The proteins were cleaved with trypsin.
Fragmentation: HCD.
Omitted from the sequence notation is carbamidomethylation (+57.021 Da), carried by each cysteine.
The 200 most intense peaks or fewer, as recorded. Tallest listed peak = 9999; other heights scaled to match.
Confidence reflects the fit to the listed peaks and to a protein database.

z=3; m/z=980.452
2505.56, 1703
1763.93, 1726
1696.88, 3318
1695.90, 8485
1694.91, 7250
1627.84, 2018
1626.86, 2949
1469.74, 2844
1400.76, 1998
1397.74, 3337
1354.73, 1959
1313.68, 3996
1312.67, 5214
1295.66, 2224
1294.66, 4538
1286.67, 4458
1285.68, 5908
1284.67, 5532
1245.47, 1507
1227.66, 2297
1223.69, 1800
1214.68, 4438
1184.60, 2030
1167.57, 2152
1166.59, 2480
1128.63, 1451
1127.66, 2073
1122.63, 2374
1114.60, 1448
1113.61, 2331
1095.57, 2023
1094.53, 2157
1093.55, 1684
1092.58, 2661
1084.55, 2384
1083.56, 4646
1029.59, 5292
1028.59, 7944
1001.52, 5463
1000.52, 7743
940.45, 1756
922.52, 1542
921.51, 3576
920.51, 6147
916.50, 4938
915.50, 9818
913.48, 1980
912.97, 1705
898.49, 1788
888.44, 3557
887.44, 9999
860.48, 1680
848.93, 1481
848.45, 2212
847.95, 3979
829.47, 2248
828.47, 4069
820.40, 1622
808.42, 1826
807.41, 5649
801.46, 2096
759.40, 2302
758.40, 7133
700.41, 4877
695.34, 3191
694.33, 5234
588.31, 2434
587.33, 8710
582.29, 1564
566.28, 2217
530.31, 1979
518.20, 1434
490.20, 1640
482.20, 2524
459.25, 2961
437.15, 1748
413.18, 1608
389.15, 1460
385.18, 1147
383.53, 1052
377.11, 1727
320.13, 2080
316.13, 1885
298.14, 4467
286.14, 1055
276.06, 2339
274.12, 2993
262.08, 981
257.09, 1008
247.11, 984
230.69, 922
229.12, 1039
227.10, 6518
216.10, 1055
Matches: {"LCDTSMTCFEPEALGNLIEGIEFHR": 0.99}
PTMs: only the fixed ones
Chemical formula: C126H195N33O42S3
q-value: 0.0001
Ion assignments: {"274.12": "b2", "298.14": "int(PEA)", "320.13": "int(TSM)", "377.11": "int(CDT)", "389.15": "b3", "459.25": "y3", "490.20": "b4", "582.29": "int(PEALGN)", "758.40": "y6", "759.40": "y6 M+1", "847.95": "y15^2+", "848.45": "y15^2+ M+1", "887.44": "y7", "888.44": "y7 M+1", "1000.52": "y8", "1001.52": "y8 M+1", "1113.61": "y9", "1227.66": "y10", "1245.47": "b10", "1284.67": "y11", "1285.68": "y11 M+1", "1286.67": "y11 M+2", "1397.74": "y12", "1694.91": "y15", "1695.90": "y15 M+1"}